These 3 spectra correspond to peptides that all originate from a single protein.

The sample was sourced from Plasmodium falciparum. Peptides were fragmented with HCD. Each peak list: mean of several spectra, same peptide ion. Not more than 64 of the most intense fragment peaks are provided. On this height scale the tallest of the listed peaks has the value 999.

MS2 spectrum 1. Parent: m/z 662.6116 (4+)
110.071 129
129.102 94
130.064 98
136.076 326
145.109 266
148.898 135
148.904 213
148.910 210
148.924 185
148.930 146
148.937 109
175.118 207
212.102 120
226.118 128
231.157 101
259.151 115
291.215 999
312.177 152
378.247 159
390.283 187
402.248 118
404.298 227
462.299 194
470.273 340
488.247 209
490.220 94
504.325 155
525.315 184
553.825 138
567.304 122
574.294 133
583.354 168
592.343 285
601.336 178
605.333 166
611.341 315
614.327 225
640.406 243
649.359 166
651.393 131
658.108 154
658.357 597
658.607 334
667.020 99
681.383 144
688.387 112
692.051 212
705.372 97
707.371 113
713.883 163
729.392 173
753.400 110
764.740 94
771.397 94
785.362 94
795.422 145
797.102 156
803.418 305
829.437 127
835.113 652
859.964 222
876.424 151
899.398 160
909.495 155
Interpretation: (+144.10)-NVSEFLK(+144.10)DENMEK(+144.10)FNVK(+144.10) [99%]
Fragment matches: 291.215 y1, 390.283 y2, 504.325 y3, 651.393 y4, 462.299 y5++, 592.343 y7++, 649.359 y8++, 713.883 y9++, 771.397 y10++, 605.333 y11+++, 692.051 y13+++, 797.102 y16+++, 259.151 b1, 574.294 b4, 553.825 b7++, 611.341 b8++, 705.372 y9-NH3++, 231.157 a1, 658.108 precursor-H2O++++, 658.357 precursor-NH3++++, 145.109 whole tag, 658.607 precursor-NH3++++ M+1

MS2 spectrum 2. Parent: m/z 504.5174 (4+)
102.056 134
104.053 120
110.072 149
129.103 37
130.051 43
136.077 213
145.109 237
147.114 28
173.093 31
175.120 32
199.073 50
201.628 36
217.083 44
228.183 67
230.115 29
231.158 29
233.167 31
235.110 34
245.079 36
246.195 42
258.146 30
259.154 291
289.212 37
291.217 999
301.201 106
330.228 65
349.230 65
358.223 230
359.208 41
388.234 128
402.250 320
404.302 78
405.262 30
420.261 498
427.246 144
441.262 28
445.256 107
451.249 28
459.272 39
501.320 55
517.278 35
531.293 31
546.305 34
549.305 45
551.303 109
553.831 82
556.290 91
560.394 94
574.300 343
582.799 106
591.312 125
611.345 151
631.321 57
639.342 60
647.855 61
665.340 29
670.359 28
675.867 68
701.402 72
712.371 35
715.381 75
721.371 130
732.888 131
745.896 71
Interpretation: (+144.10)-NVSEFLK(+144.10)DENMEK(+144.10) [99%]
Fragment matches: 291.217 y1, 420.261 y2, 551.303 y3, 591.312 y7++, 647.855 y8++, 259.154 b1, 358.223 b2, 445.256 b3, 574.300 b4, 721.371 b5, 553.831 b7++, 611.345 b8++, 675.867 b9++, 732.888 b10++, 402.250 y2-H2O, 201.628 y2-H2O++, 582.799 y7-NH3++, 639.342 y8-NH3++, 427.246 b3-H2O, 556.290 b4-H2O, 231.158 a1, 330.228 a2, 546.305 a4, 199.073 int(SE-H2O), 217.083 int(SE), 245.079 int(DE), 388.234 int(K(+144.10)D), 501.320 int(LK(+144.10)D), 517.278 int(K(+144.10)DE), 631.321 int(K(+144.10)DEN), 102.056 E immonium, 104.053 M immonium, 145.109 whole tag

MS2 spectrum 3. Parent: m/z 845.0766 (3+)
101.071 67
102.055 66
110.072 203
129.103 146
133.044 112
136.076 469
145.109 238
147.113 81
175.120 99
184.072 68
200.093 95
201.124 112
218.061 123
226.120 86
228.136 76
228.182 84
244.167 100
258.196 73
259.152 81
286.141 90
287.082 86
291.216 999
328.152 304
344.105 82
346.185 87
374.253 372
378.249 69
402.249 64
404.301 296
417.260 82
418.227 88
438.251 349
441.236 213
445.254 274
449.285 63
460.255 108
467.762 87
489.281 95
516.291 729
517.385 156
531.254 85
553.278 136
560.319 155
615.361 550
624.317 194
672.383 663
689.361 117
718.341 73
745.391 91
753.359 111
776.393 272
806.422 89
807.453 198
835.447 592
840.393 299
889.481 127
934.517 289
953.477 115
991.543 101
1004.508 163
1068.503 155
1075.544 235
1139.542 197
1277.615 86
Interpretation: (+144.10)-NSVAVGYVGC(+57.02)GSVADLSEADM(+15.99)K(+144.10) [99%]
Fragment matches: 291.216 y1, 438.251 y2, 553.278 y3, 624.317 y4, 753.359 y5, 840.393 y6, 953.477 y7, 1068.503 y8, 1139.542 y9, 259.152 b1, 346.185 b2, 445.254 b3, 516.291 b4, 615.361 b5, 672.383 b6, 835.447 b7, 934.517 b8, 991.543 b9, 374.253 y2-CH4SO, 489.281 y3-CH4SO, 560.319 y4-CH4SO, 689.361 y5-CH4SO, 776.393 y6-CH4SO, 889.481 y7-CH4SO, 1004.508 y8-CH4SO, 1075.544 y9-CH4SO, 1277.615 b12-H2O, 417.260 a3, 807.453 a7, 201.124 int(LS), 218.061 int(GC(+57.02)), 228.136 int(AVG), 286.141 int(VAD), 102.055 E immonium, 133.044 C(cam) immonium, 136.076 Y immonium, 145.109 whole tag

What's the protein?
Leucine aminopeptidase (LAP, Q8IL11).

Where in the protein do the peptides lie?
NVSEFLKDENMEK (152-164), NVSEFLKDENMEKFNVK (152-168), NSVAVGYVGCGSVADLSEADMK (183-204).

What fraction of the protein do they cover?
39 of its 605 residues (6%).